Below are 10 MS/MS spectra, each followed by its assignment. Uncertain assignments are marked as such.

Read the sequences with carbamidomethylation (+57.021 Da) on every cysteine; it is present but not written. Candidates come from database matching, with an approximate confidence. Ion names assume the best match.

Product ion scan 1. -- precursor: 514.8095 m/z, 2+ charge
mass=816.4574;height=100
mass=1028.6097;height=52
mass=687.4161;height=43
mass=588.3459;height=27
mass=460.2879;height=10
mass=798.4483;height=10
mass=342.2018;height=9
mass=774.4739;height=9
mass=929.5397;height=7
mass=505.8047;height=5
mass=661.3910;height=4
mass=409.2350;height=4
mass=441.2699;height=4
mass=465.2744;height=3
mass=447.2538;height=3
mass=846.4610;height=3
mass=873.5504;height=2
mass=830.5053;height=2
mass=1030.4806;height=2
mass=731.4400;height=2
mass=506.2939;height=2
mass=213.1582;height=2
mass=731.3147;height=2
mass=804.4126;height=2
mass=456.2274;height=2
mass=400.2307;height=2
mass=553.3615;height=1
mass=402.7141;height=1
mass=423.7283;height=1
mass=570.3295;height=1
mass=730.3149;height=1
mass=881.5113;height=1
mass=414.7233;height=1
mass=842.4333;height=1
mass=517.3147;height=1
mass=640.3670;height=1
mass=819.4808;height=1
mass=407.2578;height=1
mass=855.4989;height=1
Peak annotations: 816.4574 y6, 1028.6097 prec, 687.4161 y5, 588.3459 y4, 460.2879 y3, 798.4483 y6-H2O, 342.2018 b3, 929.5397 y7, 505.8047 prec-H2O²⁺, 441.2699 b4, 465.2744 y7²⁺, 506.2939 prec-NH3²⁺, 213.1582 b2, 640.3670 b6
Best candidate: VIEVQAK[hydroxyisobutyryl]R
Estimated confidence: 90%

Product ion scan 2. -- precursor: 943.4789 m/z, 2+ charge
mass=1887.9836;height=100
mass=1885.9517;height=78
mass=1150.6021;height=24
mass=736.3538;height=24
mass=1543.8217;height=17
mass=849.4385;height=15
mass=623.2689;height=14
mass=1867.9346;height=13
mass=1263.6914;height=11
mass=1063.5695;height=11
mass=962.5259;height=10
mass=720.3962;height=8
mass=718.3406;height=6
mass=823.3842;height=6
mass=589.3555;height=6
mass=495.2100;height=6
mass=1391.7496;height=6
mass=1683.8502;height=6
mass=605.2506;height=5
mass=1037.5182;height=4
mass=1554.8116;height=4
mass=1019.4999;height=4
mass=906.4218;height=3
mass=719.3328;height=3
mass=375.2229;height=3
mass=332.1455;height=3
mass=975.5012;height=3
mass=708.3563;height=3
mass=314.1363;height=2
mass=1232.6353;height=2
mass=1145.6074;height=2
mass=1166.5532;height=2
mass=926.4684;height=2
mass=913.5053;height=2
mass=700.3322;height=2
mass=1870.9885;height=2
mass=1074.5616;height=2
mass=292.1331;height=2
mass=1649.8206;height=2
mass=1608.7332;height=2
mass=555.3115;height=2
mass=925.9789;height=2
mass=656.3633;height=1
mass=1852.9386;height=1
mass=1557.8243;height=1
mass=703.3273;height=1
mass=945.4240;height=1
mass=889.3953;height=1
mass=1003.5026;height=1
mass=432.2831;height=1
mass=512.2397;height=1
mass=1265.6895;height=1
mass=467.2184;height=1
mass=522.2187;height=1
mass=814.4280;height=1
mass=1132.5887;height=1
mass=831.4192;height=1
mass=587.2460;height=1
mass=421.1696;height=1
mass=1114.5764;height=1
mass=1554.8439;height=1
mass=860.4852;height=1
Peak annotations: 1885.9517 prec, 1150.6021 y9, 736.3538 b6, 849.4385 y6, 623.2689 b5, 1263.6914 y10, 1063.5695 y8, 962.5259 y7, 720.3962 y5, 718.3406 b6-H2O, 823.3842 b7, 589.3555 y4, 495.2100 b4, 1391.7496 y11, 1683.8502 y13, 605.2506 b5-H2O, 1037.5182 b9, 1554.8116 y12, 1019.4999 b9-H2O, 906.4218 b8-H2O, 719.3328 b6-NH3, 375.2229 y3, 332.1455 b3, 708.3563 a6, 314.1363 b3-H2O, 1166.5532 b10, 1608.7332 b13-H2O, 522.2187 internal TEYQ, 1132.5887 y9-H2O, 831.4192 y6-H2O, 421.1696 internal EYQ
Best candidate: TTEYQLSTLEMK[hydroxyisobutyryl]DIK
Estimated confidence: 90%

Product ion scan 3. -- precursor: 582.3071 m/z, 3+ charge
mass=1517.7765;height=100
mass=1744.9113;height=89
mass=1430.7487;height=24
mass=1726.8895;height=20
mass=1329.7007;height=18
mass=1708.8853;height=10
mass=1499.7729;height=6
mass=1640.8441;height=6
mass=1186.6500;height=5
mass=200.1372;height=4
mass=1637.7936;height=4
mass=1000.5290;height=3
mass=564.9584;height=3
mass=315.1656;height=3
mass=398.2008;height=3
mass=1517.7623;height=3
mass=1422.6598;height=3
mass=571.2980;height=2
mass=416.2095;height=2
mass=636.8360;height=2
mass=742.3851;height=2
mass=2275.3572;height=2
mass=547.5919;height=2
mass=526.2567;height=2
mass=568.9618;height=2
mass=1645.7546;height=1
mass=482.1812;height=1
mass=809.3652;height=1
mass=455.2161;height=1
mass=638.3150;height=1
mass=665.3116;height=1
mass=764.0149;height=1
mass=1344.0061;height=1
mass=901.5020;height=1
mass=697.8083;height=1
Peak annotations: 1517.7765 y14, 1744.9113 prec, 1430.7487 y13, 1329.7007 y12, 1499.7729 y14-H2O, 200.1372 a2, 1000.5290 y8, 315.1656 b3, 398.2008 b4-H2O, 416.2095 b4, 636.8360 y11²⁺, 742.3851 b14²⁺, 455.2161 b5-H2O
Best candidate: NLSTGSGKPK[hydroxyisobutyryl]AIDQDK
Estimated confidence: 35%

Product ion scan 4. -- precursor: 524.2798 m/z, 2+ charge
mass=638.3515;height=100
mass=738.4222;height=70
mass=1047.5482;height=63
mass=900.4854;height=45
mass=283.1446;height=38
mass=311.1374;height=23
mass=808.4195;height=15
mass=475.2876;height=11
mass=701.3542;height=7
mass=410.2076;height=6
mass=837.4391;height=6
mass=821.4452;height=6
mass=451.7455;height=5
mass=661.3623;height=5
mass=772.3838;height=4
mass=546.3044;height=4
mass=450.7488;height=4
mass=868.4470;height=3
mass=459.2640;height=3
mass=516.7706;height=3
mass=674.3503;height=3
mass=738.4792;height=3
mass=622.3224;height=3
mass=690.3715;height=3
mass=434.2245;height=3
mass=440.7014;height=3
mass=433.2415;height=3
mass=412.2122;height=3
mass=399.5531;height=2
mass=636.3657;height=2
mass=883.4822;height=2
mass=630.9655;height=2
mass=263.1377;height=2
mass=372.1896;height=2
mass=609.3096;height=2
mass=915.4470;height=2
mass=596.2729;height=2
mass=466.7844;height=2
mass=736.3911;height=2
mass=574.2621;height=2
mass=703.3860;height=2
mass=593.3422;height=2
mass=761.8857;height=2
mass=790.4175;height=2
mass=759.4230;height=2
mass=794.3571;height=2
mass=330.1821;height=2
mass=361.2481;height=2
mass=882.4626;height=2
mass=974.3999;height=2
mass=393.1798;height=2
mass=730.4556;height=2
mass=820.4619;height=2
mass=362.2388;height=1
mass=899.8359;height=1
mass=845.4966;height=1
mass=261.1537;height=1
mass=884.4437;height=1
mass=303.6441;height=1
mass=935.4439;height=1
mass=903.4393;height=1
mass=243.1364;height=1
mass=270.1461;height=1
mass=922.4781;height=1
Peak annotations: 638.3515 y4, 1047.5482 prec, 900.4854 y6, 283.1446 a2, 311.1374 b2, 475.2876 y3, 410.2076 b3, 450.7488 y6²⁺, 263.1377 internal YV, 361.2481 y2
Best candidate: FYVYNK[hydroxyisobutyryl]K
Estimated confidence: 70%
Alternative assignments: FYVYNKK[hydroxyisobutyryl] (20%)
The fragments leave the site open.

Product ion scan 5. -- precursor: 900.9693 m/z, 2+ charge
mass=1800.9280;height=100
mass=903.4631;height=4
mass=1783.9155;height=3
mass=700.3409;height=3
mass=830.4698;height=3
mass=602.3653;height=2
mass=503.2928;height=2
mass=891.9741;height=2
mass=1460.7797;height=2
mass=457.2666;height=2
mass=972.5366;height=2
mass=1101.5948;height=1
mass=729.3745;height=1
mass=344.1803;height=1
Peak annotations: 1800.9280 prec, 700.3409 b5, 830.4698 y7, 602.3653 y5, 503.2928 y4, 891.9741 prec-H2O²⁺, 457.2666 b3, 972.5366 y9, 1101.5948 y10, 729.3745 y13²⁺, 344.1803 b2
Best candidate: K[hydroxyisobutyryl]EIDQEAAVEVSQLR
Estimated confidence: 40%

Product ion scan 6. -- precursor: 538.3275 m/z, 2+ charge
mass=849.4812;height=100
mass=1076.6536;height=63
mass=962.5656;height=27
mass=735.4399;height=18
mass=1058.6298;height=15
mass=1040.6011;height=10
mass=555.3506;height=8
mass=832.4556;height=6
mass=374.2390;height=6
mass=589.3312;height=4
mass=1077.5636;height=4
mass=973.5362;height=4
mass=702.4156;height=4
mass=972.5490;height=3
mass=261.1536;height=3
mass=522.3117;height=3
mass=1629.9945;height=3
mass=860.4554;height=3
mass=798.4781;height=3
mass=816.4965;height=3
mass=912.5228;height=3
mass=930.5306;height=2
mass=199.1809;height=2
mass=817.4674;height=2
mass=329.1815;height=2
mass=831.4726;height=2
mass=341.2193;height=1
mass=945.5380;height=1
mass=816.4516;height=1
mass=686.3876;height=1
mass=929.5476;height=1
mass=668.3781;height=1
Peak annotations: 849.4812 y6, 962.5656 y7, 735.4399 y5, 555.3506 b4, 832.4556 y6-NH3, 374.2390 y3, 589.3312 internal LNK[hydroxyisobutyryl]F, 702.4156 b5, 261.1536 y2, 798.4781 b6-NH3, 912.5228 b7-NH3, 199.1809 a2, 329.1815 internal NK[hydroxyisobutyryl], 341.2193 b3, 945.5380 y7-NH3, 929.5476 b7
Best candidate: LLNK[hydroxyisobutyryl]FLNK
Estimated confidence: 90%

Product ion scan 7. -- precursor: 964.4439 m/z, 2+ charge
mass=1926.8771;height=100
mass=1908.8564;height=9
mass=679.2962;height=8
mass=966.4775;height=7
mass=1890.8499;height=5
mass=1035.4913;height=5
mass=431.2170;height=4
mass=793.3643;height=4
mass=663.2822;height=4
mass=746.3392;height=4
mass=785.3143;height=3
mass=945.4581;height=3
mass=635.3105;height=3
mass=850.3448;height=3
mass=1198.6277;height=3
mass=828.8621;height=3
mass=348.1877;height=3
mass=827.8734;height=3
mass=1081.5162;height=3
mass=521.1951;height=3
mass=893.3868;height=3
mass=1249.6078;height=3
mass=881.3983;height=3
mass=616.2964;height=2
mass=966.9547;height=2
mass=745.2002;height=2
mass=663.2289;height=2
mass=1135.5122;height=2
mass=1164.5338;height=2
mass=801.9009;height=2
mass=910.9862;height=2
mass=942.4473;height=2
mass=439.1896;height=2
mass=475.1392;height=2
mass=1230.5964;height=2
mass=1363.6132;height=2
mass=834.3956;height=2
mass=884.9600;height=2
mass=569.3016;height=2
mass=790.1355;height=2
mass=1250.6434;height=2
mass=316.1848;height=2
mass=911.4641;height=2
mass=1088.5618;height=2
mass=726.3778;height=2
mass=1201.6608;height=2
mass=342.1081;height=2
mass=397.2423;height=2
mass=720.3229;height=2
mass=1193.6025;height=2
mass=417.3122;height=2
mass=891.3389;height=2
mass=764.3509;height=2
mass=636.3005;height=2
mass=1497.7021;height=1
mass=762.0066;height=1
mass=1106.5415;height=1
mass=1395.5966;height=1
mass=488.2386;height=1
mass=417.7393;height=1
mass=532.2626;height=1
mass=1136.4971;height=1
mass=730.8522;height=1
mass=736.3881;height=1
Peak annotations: 1035.4913 y8, 431.2170 b3, 793.3643 y6, 746.3392 b6-H2O, 893.3868 b7, 616.2964 b10-NH3²⁺, 663.2289 y5-NH3, 1135.5122 b9, 1164.5338 y9, 1230.5964 b10-H2O, 1363.6132 b11, 764.3509 b6, 532.2626 b4
Best candidate: TDK[hydroxyisobutyryl]TMTELEIDM[Oxidation]N[Deamidated]QR
Estimated confidence: 20%
Alternative assignments: TDK[hydroxyisobutyryl]TMTELEIDM[Oxidation]NQR via the M+1 peak (10%); TDK[hydroxyisobutyryl]TMTELEIDM[Oxidation]NQ[Deamidated]R (10%)
Deamidation and a 13C precursor both add about 1 Da.

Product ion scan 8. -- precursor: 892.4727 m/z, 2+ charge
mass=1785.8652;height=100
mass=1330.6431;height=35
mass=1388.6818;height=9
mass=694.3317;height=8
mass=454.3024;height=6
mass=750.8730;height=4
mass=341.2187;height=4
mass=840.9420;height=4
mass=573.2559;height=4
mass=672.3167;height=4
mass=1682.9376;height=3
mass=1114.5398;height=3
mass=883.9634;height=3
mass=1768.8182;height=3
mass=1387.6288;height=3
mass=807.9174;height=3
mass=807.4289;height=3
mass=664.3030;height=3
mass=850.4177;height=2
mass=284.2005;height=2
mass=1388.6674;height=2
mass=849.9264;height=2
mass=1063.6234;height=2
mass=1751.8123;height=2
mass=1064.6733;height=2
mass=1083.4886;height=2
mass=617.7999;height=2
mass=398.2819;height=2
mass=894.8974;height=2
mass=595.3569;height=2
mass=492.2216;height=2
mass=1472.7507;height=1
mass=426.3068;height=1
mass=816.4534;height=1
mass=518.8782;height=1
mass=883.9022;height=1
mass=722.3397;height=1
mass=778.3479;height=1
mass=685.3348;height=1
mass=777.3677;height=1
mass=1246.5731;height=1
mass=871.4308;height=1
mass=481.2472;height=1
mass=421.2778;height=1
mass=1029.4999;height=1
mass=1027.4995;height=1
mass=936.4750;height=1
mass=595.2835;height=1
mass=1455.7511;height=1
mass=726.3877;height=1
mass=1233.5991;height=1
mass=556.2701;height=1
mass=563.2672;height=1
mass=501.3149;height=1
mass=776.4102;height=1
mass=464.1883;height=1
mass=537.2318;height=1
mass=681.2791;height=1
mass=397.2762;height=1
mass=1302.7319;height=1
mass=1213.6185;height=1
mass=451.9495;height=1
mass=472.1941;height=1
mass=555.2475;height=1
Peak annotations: 1330.6431 y12, 694.3317 y13²⁺, 454.3024 b5, 750.8730 y14²⁺, 883.9634 prec-NH3²⁺, 807.4289 y15²⁺, 664.3030 y5, 284.2005 b3, 1063.6234 b11, 426.3068 a5, 685.3348 y13-H2O²⁺, 1233.5991 y11, 563.2672 y4, 464.1883 y3, 397.2762 b4, 1302.7319 b14-H2O
Best candidate: AVILGPPGSGK[hydroxyisobutyryl]GTVCER
Estimated confidence: 55%

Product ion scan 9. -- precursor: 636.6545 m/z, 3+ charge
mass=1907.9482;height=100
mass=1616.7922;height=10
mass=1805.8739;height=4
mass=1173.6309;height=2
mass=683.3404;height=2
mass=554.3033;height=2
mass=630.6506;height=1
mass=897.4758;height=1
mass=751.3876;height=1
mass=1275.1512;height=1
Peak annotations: 1907.9482 prec, 1616.7922 y12, 1173.6309 y8, 683.3404 y5, 554.3033 y4, 630.6506 prec-H2O³⁺, 897.4758 y6, 751.3876 y11²⁺
Best candidate: YKDEAQLYK[hydroxyisobutyryl]EEHLR
Estimated confidence: 40%

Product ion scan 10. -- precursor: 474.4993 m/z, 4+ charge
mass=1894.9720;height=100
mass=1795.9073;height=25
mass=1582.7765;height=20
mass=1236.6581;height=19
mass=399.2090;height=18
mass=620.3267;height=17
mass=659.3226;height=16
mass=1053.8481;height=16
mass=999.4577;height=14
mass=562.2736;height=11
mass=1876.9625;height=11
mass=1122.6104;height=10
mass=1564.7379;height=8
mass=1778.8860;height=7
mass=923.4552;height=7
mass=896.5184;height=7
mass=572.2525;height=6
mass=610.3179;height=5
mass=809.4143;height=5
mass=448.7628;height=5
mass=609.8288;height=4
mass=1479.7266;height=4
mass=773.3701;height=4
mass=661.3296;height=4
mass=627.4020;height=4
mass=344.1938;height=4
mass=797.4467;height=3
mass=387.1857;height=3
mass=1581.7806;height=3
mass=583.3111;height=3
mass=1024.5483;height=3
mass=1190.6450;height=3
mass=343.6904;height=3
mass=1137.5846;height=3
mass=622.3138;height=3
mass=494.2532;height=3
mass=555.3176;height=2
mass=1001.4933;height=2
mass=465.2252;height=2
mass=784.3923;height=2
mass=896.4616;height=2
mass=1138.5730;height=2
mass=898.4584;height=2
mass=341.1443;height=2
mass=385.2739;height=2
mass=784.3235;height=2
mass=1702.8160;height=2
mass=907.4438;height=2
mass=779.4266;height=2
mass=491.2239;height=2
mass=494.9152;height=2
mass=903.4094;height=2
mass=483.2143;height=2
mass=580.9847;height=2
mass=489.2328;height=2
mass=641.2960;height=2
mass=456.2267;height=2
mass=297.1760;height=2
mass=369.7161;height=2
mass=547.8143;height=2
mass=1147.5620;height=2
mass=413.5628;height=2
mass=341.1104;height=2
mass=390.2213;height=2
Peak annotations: 1894.9720 prec, 1795.9073 y14, 1236.6581 b10, 399.2090 y3, 659.3226 y5, 999.4577 y8, 562.2736 y4, 1122.6104 b9, 1564.7379 y13-NH3, 1778.8860 y14-NH3, 896.5184 b7, 610.3179 b10-NH3²⁺, 448.7628 b7²⁺, 609.8288 b10-H2O²⁺, 1479.7266 b12-NH3, 773.3701 y6, 387.1857 y6²⁺, 1581.7806 y13, 343.6904 b5²⁺, 494.2532 y12³⁺, 898.4584 y14²⁺, 341.1443 internal PEN, 491.2239 y8-H2O²⁺, 297.1760 b2-NH3
Best candidate: VK[hydroxyisobutyryl]TDRPLPENPYHSR
Estimated confidence: 85%

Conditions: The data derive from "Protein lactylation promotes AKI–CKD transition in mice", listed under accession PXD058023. The sample was taken from Mus musculus. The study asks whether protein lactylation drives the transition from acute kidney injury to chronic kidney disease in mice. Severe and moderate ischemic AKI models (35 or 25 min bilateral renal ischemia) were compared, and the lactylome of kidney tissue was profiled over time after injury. The sample was digested using trypsin. Measurements were performed with timsTOF Pro as the instrument. Processing: isotope clusters collapsed and converted to charge 1; other peaks left as measured.